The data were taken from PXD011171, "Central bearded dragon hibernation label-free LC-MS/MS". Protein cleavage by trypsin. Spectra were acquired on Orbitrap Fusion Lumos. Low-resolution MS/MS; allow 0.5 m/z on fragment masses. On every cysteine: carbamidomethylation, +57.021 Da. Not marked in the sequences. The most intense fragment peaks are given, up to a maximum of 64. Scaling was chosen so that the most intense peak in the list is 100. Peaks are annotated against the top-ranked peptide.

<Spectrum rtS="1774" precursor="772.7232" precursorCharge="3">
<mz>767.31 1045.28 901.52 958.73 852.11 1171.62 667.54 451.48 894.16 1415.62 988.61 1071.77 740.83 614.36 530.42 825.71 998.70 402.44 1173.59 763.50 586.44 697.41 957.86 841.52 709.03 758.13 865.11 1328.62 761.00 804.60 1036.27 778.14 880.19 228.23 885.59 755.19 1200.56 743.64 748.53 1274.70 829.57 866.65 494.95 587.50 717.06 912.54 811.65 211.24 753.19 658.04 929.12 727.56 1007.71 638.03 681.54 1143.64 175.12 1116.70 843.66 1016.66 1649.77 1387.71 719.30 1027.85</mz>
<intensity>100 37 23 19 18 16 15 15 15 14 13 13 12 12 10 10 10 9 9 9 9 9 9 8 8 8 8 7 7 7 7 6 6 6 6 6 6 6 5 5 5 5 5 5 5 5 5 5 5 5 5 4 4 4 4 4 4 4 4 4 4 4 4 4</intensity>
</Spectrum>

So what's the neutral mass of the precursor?
A neutral mass of 2315.148 Da follows from (m/z − 1.00728) × 3.

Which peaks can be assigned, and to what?
m/z 175.12: y1
m/z 211.24: b2-NH3
m/z 228.23: b2
m/z 402.44: y3
m/z 451.48: y7 2+
m/z 494.95: y8 2+
m/z 530.42: y4
m/z 586.44: a6
m/z 614.36: b6
m/z 638.03: y11 2+
m/z 667.54: y5
m/z 681.54: y12 2+
m/z 697.41: y19 3+
m/z 727.56: b7
m/z 804.60: y6
m/z 825.71: b16 2+
m/z 841.52: b8
m/z 852.11: y15 2+
m/z 894.16: b17 2+
m/z 901.52: y7
m/z 957.86: b18 2+
m/z 988.61: y8
m/z 998.70: b19-H2O 2+
m/z 1007.71: b19 2+
m/z 1045.28: y19 2+
m/z 1071.77: b20 2+
m/z 1116.70: y9
m/z 1143.64: b11
m/z 1173.59: y10
m/z 1200.56: b12
m/z 1274.70: y11
m/z 1328.62: b13
m/z 1415.62: b14
m/z 1649.77: b16

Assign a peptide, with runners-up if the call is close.
ARPSSDLNNSTGQSPHHKVQR 99%

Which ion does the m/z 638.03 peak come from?
The signal at m/z 638.03 is annotated y11 2+: the last 11 residues (TGQSPHHKVQR), charge 2+.

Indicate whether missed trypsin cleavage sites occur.
1 skipped, after K18.